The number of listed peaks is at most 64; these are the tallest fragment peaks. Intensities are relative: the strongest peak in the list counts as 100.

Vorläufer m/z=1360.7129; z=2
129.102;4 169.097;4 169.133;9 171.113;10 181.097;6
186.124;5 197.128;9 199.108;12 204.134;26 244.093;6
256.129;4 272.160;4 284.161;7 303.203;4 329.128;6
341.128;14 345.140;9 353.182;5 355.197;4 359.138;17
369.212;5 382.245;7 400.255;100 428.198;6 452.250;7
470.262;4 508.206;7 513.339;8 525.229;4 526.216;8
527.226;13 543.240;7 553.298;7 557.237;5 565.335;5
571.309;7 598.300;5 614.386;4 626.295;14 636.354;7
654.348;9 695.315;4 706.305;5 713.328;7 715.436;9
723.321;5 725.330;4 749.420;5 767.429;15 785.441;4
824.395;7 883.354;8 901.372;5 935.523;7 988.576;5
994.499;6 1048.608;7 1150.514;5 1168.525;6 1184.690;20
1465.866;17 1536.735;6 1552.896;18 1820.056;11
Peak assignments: 204.134 y2; 303.203 y3; 400.255 y4; 513.339 y5; 614.386 y6; 715.436 y7; 988.576 y10; 1184.690 y12; 1465.866 y15; 1552.896 y16; 1820.056 y19; 244.093 b2; 345.140 b3; 543.240 b5; 901.372 b8; 1168.525 b11; 1536.735 b15; 129.102 y1-H2O; 186.124 y2-H2O; 382.245 y4-H2O; 525.229 b5-H2O; 526.216 b5-NH3; 883.354 b8-H2O; 1150.514 b11-H2O; 169.097 int(PA); 169.133 int(PV-CO); 171.113 int(AV); 181.097 int(TP-H2O); 197.128 int(PV); 199.108 int(TP); 256.129 int(SPA); 284.161 int(VSP); 329.128 int(C(cam)PA); 341.128 int(PTC(cam)-H2O); 355.197 int(PAVS); 359.138 int(PTC(cam)); 369.212 int(SPAL); 428.198 int(C(cam)PAV); 452.250 int(PAVSP); 470.262 int(PVSSV); 527.226 int(PTC(cam)PA); 557.237 int(PTPTC(cam)); 565.335 int(PALPVS); 571.309 int(PVSSVT); 626.295 int(PTC(cam)PAV)
What it could be: {"QDTPTPTC(cam)PAVSPALPVSSVTTIPVGK": "99%"}
Modifications: carbamidomethylation on C8; Elemental formula: C119H198N30O40S; Calculated monoisotopic mass: 2719.4102 Da; Explained intensity: 79%; Bond coverage: 14 of 26; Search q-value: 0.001; Measured neutral mass: 2719.411 Da; Order taken from the database: Q1-D2, P4-T5, P6-C8, P9-V11, P13-L15, P16-V17, S18-V20, G26-K27

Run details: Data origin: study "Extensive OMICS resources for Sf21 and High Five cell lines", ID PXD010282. Organisms in this study: Spodoptera frugiperda and Trichoplusia ni. Protease for the digest: trypsin. Processing: isotope clusters collapsed and converted to charge 1; other peaks left as measured.